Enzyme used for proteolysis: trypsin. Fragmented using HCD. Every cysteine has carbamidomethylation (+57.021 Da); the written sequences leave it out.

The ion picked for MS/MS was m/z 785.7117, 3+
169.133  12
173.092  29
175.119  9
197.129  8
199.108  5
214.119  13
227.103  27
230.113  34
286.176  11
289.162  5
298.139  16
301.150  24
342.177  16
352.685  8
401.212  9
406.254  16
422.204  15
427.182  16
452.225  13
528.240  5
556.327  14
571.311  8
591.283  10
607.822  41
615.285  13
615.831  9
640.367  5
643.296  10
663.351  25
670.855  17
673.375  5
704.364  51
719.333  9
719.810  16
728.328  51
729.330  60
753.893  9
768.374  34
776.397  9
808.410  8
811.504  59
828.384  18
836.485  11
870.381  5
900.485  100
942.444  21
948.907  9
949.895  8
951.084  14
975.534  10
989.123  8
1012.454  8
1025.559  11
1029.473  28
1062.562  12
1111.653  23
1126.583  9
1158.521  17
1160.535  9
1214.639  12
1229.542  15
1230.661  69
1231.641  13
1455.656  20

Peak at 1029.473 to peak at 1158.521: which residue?
The separation is 129.048, consistent with glutamate (E) at residue mass 129.043.

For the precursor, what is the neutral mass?
It is 2354.113 Da, since (m/z − 1.00728) × 3 gives that value.

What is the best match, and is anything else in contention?
KESM[Oxidation]VIPVPEAESNVNYYNR - confident

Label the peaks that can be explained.
175.119 (y1), 289.162 (y2), 452.225 (y3), 615.285 (y4), 729.330 (y5), 942.444 (y7), 1029.473 (y8), 1158.521 (y9), 1455.656 (y12), 728.328 (y12^2), 173.092 (b3^2), 591.283 (b5), 704.364 (b6), 352.685 (b6^2), 401.212 (b7^2), 900.485 (b8), 1126.583 (b10), 1012.454 (y8-NH3), 719.810 (y12-NH3^2), 640.367 (b6-CH4SO), 836.485 (b8-CH4SO), 169.133 (int(PV-CO)), 197.129 (int(PV)), 199.108 (int(PE-CO)), 214.119 (int(NV)), 227.103 (int(PE)), 298.139 (int(PEA)), 301.150 (int(SNV)), 427.182 (int(PEAE))

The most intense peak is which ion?
For m/z 900.485, the assignment is b8: the first 8 residues (KESMVIPV), charge 1+.

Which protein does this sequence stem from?
Enhancer of polycomb homolog 2 (EPC2, Q52LR7), residues 69 to 88.